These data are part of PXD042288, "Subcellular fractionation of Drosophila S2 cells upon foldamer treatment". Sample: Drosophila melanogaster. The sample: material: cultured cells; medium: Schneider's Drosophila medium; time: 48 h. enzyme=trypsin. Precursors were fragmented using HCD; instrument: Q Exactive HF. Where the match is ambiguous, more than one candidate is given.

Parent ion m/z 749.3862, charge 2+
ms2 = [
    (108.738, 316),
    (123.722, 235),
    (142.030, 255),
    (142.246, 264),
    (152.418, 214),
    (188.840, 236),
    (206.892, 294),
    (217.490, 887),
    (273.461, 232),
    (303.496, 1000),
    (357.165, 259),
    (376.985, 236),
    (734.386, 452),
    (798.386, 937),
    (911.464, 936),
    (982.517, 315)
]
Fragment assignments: 734.386 (y8-CH4SO), 798.386 (y8), 911.464 (y9), 982.517 (y10)
Match: IAETTALGAAM[Oxidation]AAYK - 60%
Precursor neutral mass: 1496.758 Da